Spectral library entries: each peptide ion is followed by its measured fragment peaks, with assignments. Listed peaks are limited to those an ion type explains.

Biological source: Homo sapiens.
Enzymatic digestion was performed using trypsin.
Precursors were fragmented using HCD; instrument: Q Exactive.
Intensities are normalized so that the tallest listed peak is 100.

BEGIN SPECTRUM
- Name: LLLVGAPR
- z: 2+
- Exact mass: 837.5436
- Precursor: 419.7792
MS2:
70.066 : 9 [immonium P]
72.081 : 14 [immonium V]
86.097 : 100 [immonium L/I]
175.119 : 7 [y1]
185.165 : 12 [int. LV-CO]
199.181 : 50 [a2]
213.160 : 4 [int. LV]
227.175 : 40 [b2]
255.145 : 17 [y2-NH3]
270.181 : 2 [int. LVG]
272.172 : 5 [y2]
340.259 : 4 [b3]
343.211 : 2 [y3]
400.230 : 41 [y4]
499.299 : 35 [y5]
612.383 : 42 [y6]
725.468 : 5 [y7]
END SPECTRUM
Confidence: 0.99